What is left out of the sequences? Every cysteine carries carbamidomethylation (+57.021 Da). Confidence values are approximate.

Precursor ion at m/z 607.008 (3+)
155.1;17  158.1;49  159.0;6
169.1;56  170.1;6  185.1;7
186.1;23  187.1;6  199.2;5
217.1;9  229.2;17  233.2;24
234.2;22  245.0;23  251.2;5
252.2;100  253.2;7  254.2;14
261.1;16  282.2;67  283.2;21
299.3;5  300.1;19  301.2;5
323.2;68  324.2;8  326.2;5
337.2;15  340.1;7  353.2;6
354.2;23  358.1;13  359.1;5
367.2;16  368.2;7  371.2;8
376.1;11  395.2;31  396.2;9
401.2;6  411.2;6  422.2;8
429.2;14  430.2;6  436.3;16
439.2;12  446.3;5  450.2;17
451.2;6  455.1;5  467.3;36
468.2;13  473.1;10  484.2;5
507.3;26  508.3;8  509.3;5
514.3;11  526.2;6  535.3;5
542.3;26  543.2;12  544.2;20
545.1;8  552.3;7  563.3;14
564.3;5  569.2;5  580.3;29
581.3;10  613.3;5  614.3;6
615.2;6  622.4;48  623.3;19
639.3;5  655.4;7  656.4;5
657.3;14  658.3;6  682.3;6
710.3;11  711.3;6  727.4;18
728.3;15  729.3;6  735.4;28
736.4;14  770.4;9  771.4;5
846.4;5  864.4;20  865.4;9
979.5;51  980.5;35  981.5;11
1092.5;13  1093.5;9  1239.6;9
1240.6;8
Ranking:
1. NAPAIIFIDELDAIAPK[Label:13C(6)15N(2)] (very high)
Molecular formula: C78[13C]6H135N17[15N]2O25
Theoretical neutral mass: 1818.0018 Da
Protein's organism: Homo sapiens
Order not fixed by the main ion series: N1-A2, P3-A4
Interpreted peaks: 155.1 (y_1) | 158.1 (a_2) | 169.1 (b_2-NH3) | 186.1 (b_2) | 252.2 (y_2) | 254.2 (y_5^2) | 323.2 (y_3) | 326.2 (a_4) | 337.2 (b_4-NH3) | 354.2 (b_4) | 436.3 (y_4) | 439.2 (a_5) | 450.2 (b_5-NH3) | 451.2 (b_5-NH3 isotope) | 467.3 (b_5) | 468.2 (b_5 isotope) | 507.3 (y_5) | 508.3 (y_5 isotope) | 552.3 (a_6) | 563.3 (b_6-NH3) | 564.3 (b_6-NH3 isotope) | 580.3 (b_6) | 581.3 (b_6 isotope) | 622.4 (y_6) | 623.3 (y_6 isotope) | 657.3 (b_12^2) | 727.4 (b_7) | 735.4 (y_7) | 736.4 (y_7 isotope) | 864.4 (y_8) | 865.4 (y_8 isotope) | 979.5 (y_9) | 980.5 (y_9 isotope) | 1092.5 (y_10) | 1093.5 (y_10 isotope) | 1239.6 (y_11) | 1240.6 (y_11 isotope)

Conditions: Sample origin: Homo sapiens. The mass spectrometer was Orbitrap Fusion. Low-resolution MS/MS; allow 0.5 m/z on fragment masses.